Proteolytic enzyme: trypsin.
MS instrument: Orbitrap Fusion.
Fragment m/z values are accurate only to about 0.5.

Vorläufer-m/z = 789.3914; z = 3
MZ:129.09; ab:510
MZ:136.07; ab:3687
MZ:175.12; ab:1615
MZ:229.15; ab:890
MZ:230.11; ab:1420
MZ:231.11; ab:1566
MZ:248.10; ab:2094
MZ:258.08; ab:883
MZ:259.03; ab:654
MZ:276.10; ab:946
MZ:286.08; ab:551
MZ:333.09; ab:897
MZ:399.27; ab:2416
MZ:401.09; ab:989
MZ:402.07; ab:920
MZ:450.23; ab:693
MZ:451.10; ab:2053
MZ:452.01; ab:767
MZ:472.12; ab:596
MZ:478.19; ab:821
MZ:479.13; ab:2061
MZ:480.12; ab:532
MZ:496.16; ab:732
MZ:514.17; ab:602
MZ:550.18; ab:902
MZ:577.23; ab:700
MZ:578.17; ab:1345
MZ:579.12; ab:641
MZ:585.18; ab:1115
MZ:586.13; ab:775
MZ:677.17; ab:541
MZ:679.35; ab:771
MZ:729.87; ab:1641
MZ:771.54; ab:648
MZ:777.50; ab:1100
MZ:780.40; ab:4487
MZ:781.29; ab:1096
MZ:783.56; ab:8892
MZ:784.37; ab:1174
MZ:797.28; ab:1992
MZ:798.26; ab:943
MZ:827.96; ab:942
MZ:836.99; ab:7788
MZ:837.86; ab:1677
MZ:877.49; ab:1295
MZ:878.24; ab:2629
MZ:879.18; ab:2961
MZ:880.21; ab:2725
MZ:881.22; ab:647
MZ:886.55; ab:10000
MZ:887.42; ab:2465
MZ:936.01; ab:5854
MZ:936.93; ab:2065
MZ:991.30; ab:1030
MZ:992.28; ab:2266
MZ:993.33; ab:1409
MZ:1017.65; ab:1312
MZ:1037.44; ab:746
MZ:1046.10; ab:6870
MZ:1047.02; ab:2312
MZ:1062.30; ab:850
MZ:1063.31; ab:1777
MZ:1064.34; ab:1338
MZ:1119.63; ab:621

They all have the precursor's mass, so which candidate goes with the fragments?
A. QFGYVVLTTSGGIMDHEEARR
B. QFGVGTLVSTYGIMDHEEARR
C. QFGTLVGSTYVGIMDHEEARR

(A)
Counting the matched b and y ions gives 17 for A, 10 for B and 10 for C.

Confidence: 0.99
What each peak is: 175.12 -> y1+ +R; 797.28 -> y6+; 679.35 -> y12++; 729.87 -> y13++ +T; 780.40 -> y14++ +T; 836.99 -> y15++ +L; 886.55 -> y16++ +V; 936.01 -> y17++ +V; 1017.65 -> y18++ +Y; 1046.10 -> y19++ +G; 1119.63 -> y20++ +F; 276.10 -> b2+ +QF; 333.09 -> b3+ +G; 496.16 -> b4+ +Y; 514.17 -> y4-NH3+; 771.54 -> y14-H2O++; 258.08 -> b2-H2O+; 478.19 -> b4-H2O+; 479.13 -> b4-NH3+; 578.17 -> b5-NH3+; 248.10 -> a2+; 399.27 -> y6++ or y10-H2O+++; 783.56 -> precursor-H2O+++; 136.07 -> immonium Y; 480.12 -> b4-NH3+ M+1; 579.12 -> b5-NH3+ M+1; 798.26 -> y6+ M+1